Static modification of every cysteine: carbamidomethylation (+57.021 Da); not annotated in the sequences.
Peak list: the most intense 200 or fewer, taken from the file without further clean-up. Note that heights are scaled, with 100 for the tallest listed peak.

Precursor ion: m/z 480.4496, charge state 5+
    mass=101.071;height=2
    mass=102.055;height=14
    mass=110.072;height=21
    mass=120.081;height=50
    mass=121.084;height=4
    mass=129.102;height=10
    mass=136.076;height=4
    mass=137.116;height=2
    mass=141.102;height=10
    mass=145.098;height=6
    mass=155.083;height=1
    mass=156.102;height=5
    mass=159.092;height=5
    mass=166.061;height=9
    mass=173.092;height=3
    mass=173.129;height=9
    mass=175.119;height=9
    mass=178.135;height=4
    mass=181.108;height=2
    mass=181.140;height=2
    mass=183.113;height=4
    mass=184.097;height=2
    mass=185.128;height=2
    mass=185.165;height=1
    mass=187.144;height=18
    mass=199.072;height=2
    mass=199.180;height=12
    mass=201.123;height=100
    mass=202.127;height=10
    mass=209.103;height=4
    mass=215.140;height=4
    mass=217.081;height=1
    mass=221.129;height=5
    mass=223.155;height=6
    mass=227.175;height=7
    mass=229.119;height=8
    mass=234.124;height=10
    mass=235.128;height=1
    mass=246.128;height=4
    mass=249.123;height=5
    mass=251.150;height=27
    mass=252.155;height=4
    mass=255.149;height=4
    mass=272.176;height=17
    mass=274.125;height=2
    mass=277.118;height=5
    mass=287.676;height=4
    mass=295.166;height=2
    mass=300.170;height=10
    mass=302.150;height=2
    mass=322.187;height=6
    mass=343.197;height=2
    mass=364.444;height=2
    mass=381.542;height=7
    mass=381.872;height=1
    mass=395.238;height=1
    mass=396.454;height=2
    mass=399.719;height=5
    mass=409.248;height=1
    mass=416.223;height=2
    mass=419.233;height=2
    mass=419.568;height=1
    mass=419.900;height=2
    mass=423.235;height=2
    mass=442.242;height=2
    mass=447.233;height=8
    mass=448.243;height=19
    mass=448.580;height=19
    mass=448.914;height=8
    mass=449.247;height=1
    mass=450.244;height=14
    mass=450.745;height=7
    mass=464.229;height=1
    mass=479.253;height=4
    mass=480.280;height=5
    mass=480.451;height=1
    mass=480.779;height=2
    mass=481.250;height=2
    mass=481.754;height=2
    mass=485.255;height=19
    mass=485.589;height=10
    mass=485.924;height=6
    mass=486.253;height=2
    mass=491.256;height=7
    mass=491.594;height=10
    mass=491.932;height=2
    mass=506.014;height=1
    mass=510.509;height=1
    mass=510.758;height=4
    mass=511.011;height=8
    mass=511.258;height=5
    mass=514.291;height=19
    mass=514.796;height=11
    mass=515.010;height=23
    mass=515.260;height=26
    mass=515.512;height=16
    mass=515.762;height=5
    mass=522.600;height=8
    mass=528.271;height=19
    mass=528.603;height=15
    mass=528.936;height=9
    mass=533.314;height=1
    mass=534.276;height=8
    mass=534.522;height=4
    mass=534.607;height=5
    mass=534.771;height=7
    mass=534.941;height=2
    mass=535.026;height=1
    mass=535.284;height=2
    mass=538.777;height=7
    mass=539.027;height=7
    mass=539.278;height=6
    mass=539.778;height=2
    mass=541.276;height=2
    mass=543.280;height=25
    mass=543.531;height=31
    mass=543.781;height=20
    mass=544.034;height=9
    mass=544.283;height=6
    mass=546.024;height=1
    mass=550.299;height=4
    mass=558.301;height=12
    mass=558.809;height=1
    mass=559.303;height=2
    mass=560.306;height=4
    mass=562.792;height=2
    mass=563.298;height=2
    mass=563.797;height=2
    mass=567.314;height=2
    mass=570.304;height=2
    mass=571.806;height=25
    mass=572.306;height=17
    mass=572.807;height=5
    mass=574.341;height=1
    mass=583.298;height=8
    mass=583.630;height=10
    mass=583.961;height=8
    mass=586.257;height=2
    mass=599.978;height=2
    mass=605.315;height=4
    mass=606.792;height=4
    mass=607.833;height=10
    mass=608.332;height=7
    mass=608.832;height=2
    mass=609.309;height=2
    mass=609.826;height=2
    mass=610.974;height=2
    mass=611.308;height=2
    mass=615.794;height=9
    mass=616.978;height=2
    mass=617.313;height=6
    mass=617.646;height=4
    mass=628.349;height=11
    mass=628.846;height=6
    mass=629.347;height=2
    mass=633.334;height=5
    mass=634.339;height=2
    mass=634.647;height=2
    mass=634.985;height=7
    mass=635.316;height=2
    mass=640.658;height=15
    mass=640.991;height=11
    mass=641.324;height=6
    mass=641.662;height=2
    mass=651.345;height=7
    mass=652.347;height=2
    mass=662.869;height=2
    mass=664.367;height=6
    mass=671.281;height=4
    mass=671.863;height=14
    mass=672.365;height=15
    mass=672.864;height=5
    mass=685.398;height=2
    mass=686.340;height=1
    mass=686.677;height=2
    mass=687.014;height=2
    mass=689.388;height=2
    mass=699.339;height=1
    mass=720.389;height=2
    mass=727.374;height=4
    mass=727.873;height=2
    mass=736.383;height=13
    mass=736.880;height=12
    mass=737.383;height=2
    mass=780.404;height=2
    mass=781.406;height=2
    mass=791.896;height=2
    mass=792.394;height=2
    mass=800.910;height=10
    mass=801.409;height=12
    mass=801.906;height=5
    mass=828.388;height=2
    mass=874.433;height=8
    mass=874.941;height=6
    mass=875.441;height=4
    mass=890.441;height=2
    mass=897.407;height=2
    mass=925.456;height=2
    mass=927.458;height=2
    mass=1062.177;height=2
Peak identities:
  201.123 a2+
  120.081 imm. F
  251.150 int. LH
  571.806 y10++
  110.072 imm. H
  448.243 y12+++
  448.580 y12+++ isotope
  514.291 y9++
  572.306 y10++ isotope
  672.365 y12++ isotope
  640.658 y17+++
  450.244 y8++
  102.055 imm. E
  671.863 y12++
  736.383 y13++
  801.409 b14++ isotope
  199.180 int. IL-CO
  736.880 y13++ isotope
  514.796 y9++ isotope
  640.991 y17+++ isotope
  628.349 y11++
  202.127 a2+ isotope
  800.910 b14++
  491.594 y13+++ isotope
  583.630 y15+++ isotope
  175.119 y1+
  583.298 y15+++
  583.961 y15+++ 2nd isotope
  448.914 y12+++ 2nd isotope
  874.433 y15++
  229.119 b2+
  534.276 b14+++
  381.542 y10+++
  491.256 y13+++
  227.175 int. IL
  651.345 b6+
  450.745 y8++ isotope
  322.187 int. LHA
  641.324 y17+++ 2nd isotope
  628.846 y11++ isotope
  874.941 y15++ isotope
  223.155 int. LH-CO
  145.098 int. AT-CO
  572.807 y10++ 2nd isotope
  801.906 b14++ 2nd isotope
  633.334 b6-H2O+
  249.123 int. TF
  672.864 y12++ 2nd isotope
  399.719 b7++
  534.607 b14+++ isotope
  221.129 int. TF-CO
  277.118 int. FE
  287.676 y5++
  121.084 imm. F isotope
  550.299 b5+
  727.374 y13-H2O++
  209.103 int. HA
  875.441 y15++ 2nd isotope
  252.155 int. LH isotope
  173.092 int. AT
  727.873 y13-H2O++ isotope
  737.383 y13++ 2nd isotope
  652.347 b6+ isotope
  563.797 y10-NH3++ isotope
  491.932 y13+++ 2nd isotope
  181.108 int. HA-CO
  792.394 b14-NH3++
  419.900 y11+++ 2nd isotope
  780.404 b7-H2O+
  791.896 b14-H2O++
  563.298 y10-NH3++
  419.233 y11+++
  927.458 b8+
  616.978 y16+++
  629.347 y11++ 2nd isotope
  199.072 int. ES-H2O
  423.235 int. LHAT
  634.339 b6-H2O+ isotope
  781.406 b7-H2O+ isotope
  534.941 b14+++ 2nd isotope
  662.869 y12-H2O++
  641.662 y17+++ 3rd isotope
  562.792 y10-H2O++
  343.197 y9+++
  449.247 y12+++ 3rd isotope
  464.229 b8++
  480.451 precursor^5
  217.081 int. ES
  574.341 y5+
  419.568 y11+++ isotope
  155.083 int. AT-H2O
Proposed peptides:
1) DILHATFEESLDKTSHSVGRR, probability 0.99
Mods: none
Precursor error: +3.3 ppm
Share of listed intensity explained: 55%
Species: Homo sapiens
Precursor neutral mass: 2397.212 Da

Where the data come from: The origin of the sample is Homo sapiens. Sample conditions: extract: whole proteome; method: triplex SILAC (light/medium/heavy), basic reversed-phase fractionation, Q Exactive; silac mix: light DMSO, medium lenalidomide 1 uM, heavy lenalidomide 10 uM; fraction: 08. Protease: trypsin. Fragmentation technique: HCD.